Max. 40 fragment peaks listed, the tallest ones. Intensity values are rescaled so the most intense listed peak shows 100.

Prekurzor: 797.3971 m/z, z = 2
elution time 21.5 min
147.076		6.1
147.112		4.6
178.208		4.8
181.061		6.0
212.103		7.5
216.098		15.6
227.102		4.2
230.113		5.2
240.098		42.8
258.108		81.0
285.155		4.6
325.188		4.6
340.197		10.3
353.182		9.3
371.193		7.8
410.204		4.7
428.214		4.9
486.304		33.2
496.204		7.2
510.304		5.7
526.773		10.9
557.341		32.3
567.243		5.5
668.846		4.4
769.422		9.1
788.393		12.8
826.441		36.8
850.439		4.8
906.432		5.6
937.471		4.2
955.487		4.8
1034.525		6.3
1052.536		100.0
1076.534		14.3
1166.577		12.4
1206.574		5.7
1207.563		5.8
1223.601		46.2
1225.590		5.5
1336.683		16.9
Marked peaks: {"y1": 147.112, "int. NP": 212.103, "int. PE": 227.102, "a2": 230.113, "b2-H2O": 240.098, "b2": 258.108, "int. IGN": 285.155, "int. PNK": 340.197, "b3-H2O": 353.182, "b3": 371.193, "b4-H2O": 410.204, "b4": 428.214, "y4": 486.304, "int. PEGPD": 496.204, "y10++": 526.773, "y5": 557.341, "int. PEGPDA": 567.243, "y13++": 668.846, "y7": 769.422, "parent-H2O++": 788.393, "y8": 826.441, "y9-H2O": 937.471, "y9": 955.487, "y10-H2O": 1034.525, "y10": 1052.536, "y11": 1166.577, "y12-NH3": 1206.574, "y12": 1223.601, "y13": 1336.683}
Match: [+42.0106]-SQIGNPEGPDAPNKK [85%]
Molecular formula: C67H108N20O25 | Calculated monoisotopic mass: 1592.7794 Da | Cleavages seen: 10 of 14 | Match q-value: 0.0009 | Source protein: Fructose-bisphosphate aldolase (Fjoh_1463, A5FJW7) | Protein's organism: Flavobacterium johnsoniae | Observed mass: 1592.780 Da | Order not shown by the fragments: S1-Q2, P9-D10, P12-K14

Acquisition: The sample material stems from Flavobacterium johnsoniae UW101. Recorded for this sample: strain: UW101; extract: SDS-PAGE gel bands, trypsin digest. Protease for the digest: trypsin. The instrument used was Orbitrap Fusion Lumos.